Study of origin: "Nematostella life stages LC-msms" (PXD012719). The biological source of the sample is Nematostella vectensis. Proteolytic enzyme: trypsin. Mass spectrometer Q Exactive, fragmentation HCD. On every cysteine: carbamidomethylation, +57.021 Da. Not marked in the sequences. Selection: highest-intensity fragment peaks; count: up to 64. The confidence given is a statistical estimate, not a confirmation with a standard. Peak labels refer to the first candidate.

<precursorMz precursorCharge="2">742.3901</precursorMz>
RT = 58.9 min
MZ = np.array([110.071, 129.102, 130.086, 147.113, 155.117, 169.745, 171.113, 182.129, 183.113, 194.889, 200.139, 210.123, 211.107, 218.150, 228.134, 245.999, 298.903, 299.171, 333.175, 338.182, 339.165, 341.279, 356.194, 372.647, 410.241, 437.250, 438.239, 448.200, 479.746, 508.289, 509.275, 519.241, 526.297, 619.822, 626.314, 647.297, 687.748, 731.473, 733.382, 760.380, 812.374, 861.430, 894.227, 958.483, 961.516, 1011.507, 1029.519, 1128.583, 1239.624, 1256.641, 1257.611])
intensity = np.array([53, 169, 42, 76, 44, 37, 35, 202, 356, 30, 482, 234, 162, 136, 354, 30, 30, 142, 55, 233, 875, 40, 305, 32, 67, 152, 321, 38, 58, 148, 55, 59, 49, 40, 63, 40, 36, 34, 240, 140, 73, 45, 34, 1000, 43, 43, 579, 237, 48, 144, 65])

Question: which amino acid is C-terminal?
Lysine (K)

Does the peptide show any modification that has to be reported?
Nope.

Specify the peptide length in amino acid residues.
It contains 14 residues.

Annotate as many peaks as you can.
147.113 -> y1; 218.150 -> y2; 333.175 -> y3; 448.200 -> y4; 519.241 -> y5; 647.297 -> y6; 760.380 -> y7; 861.430 -> y8; 958.483 -> y9; 479.746 -> y9(2+); 1029.519 -> y10; 1128.583 -> y11; 1256.641 -> y12; 228.134 -> b2; 356.194 -> b3; 526.297 -> b5; 129.102 -> y1-H2O; 130.086 -> y1-NH3; 1011.507 -> y10-H2O; 1239.624 -> y12-NH3; 619.822 -> y12-H2O(2+); 210.123 -> b2-H2O; 211.107 -> b2-NH3; 338.182 -> b3-H2O; 339.165 -> b3-NH3; 437.250 -> b4-H2O; 438.239 -> b4-NH3; 508.289 -> b5-H2O; 509.275 -> b5-NH3; 200.139 -> a2; 733.382 -> precursor-H2O(2+); 171.113 -> internal VA; 299.171 -> internal QVA; 626.314 -> internal PTLQAD

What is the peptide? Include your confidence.
QVQVAPTLQADDAK
Chance of being right: 99%
Also possible: nothing close

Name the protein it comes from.
Translation initiation factor eIF2B subunit delta (NEMVEDRAFT_v1g174250, A7STS2), residues 10 to 23.

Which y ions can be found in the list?
y1, y2, y3, y4, y5, y6, y7, y8, y9, y10, y11 and y12.

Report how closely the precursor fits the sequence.
The theoretical value, m/z 742.3912, yields a relative error of -1.5 ppm.